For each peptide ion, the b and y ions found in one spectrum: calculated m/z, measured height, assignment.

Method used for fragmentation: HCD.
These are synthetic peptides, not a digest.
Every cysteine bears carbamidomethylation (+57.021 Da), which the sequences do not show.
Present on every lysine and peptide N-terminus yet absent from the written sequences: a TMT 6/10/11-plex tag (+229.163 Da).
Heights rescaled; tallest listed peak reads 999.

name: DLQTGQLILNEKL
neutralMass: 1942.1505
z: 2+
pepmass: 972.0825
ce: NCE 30
mz: [345.197, 458.281, 489.360, 586.340, 618.402, 687.387, 732.445, 744.409, 845.529, 872.468, 906.535, 958.613, 985.552, 1071.698, 1098.636, 1199.756, 1211.720, 1256.778, 1325.763, 1357.825, 1454.805, 1485.884, 1598.968]
intensity: [679, 400, 539, 769, 230, 390, 490, 180, 719, 440, 999, 460, 529, 270, 529, 80, 240, 300, 130, 360, 170, 170, 130]
assignment: ["b1", "b2", "y2", "b3", "y3", "b4", "y4", "b5", "y5", "b6", "b12 2+", "y6", "b7", "y7", "b8", "y8", "b9", "y9", "b10", "y10", "b11", "y11", "y12"]

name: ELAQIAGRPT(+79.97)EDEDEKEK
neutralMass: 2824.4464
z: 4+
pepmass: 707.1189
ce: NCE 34
mz: [359.213, 376.276, 431.792, 472.297, 496.313, 505.318, 534.822, 543.334, 553.827, 583.348, 618.348, 671.393, 675.861, 738.376, 740.383, 784.477, 795.890, 855.514, 912.535, 917.925]
intensity: [210, 300, 250, 130, 999, 90, 669, 160, 160, 30, 450, 330, 370, 40, 519, 110, 230, 80, 40, 50]
assignment: ["b1", "y1", "y3 2+", "b2", "y4 2+", "y2", "b8 2+", "b3", "y5 2+", "b9 2+", "y6 2+", "b4", "y7 2+", "b11 2+", "y8 2+", "b5", "b12 2+", "b6", "b7", "b14 2+"]

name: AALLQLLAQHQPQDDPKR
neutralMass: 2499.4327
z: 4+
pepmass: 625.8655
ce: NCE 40
mz: [175.119, 301.207, 315.218, 372.244, 372.732, 450.576, 485.328, 494.275, 542.801, 554.636, 598.413, 606.830, 629.430, 644.901, 675.360, 708.930, 726.471, 739.389, 744.457, 774.908, 831.450, 839.555, 859.484, 887.992, 952.639, 987.542, 1023.676, 1084.595, 1151.735, 1212.653, 1349.712]
intensity: [170, 90, 899, 290, 110, 30, 959, 20, 400, 10, 689, 120, 619, 30, 210, 40, 999, 60, 110, 220, 100, 370, 20, 50, 120, 20, 90, 410, 60, 40, 20]
assignment: ["y1", "b1", "y3 2+", "b2", "y4 2+", "y9 3+", "b3", "y6 2+", "y7 2+", "y12 3+", "b4", "y8 2+", "y3", "b10 2+", "y9 2+", "b11 2+", "b5", "y10 2+", "y4", "y11 2+", "y12 2+", "b6", "y5", "y13 2+", "b7", "y6", "b8", "y7", "b9", "y8", "y9"]